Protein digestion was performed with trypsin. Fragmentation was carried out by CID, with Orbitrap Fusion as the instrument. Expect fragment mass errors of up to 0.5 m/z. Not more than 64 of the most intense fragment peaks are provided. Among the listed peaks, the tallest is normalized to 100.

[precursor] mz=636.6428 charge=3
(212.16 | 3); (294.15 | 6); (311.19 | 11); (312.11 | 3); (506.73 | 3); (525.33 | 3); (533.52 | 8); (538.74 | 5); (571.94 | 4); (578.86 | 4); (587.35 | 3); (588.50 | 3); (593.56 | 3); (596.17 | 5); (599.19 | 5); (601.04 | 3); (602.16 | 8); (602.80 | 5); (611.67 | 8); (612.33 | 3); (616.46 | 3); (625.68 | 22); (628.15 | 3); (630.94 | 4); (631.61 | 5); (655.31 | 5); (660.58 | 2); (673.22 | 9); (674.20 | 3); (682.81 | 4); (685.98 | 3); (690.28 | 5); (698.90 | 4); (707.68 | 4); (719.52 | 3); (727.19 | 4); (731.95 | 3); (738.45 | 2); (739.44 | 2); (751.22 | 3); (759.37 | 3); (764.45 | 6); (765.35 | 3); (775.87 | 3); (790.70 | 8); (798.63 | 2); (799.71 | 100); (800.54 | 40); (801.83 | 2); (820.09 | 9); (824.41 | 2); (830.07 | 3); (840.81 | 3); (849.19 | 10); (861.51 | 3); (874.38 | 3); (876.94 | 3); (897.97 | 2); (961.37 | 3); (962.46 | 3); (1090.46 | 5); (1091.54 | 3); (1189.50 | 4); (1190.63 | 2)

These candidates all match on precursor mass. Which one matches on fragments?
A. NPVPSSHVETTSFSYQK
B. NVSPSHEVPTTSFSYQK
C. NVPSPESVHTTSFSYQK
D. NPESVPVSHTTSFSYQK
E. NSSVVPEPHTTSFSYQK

A.

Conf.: near certain, 99%
Ions assigned: b2+ at 212.16 | b3-NH3+ at 294.15 | b3+ at 311.19 | y4+ at 525.33 | y6+ at 759.37 | y14-H2O++ or y14-NH3++ at 790.70 | y14++ at 799.71 | y15++ at 849.19 | y8+ at 961.37 | y9+ at 1090.46 | y9+ M+1 at 1091.54 | y10+ at 1189.50 | y10+ M+1 at 1190.63